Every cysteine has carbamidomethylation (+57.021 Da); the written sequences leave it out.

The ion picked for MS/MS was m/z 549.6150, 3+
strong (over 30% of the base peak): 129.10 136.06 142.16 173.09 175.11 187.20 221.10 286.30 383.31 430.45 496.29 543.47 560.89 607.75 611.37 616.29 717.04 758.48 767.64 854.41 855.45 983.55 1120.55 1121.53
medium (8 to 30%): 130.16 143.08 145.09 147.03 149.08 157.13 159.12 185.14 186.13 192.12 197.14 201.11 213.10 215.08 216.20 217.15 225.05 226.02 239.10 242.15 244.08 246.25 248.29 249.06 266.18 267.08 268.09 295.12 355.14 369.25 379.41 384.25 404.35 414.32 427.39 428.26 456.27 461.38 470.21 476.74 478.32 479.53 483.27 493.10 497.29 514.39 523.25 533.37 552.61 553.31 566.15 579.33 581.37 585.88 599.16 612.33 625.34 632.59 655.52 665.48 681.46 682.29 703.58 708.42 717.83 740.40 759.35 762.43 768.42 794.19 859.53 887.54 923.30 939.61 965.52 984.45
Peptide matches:
  ITALQHENEDLHAR: 99%
PTMs: none
Theoretical neutral mass: 1645.8172 Da
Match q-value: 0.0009
From protein: Coiled-coil domain containing 69 (CCDC69, A0A4X1TSQ0)
Stretches of unproven order: L4-Q5
Identified fragments:
175.11,y1+
246.25,y2+
383.31,y3+
496.29,y4+
611.37,y5+
740.40,y6+
854.41,y7+
983.55,y8+
1120.55,y9+
560.89,y9++
681.46,y11++
717.04,y12++
767.64,y13++
215.08,b2+
286.30,b3+
157.13,y1-H2O+
197.14,b2-H2O+
187.20,a2+
478.32,y4-H2O+ or y12+++
497.29,y4+ iso1
612.33,y5+ iso1
855.45,y7+ iso1
984.45,y8+ iso1
1121.53,y9+ iso1

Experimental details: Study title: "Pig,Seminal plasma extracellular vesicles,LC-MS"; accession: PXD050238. organism=Sus scrofa domesticus. Proteomics of seminal plasma extracellular vesicles from boars with extremely high or low sperm motility, to find protein biomarkers related to sperm motility. Twelve boars were studied, six per motility group. Recorded for this sample: strain: Yorkshire; material: seminal plasma extracellular vesicles; extract: ultracentrifugation-isolated vesicles, urea lysis, FASP trypsin digest. Digestion protease: trypsin. These are HCD spectra acquired on Orbitrap Fusion. Expect fragment mass errors of up to 0.5 m/z.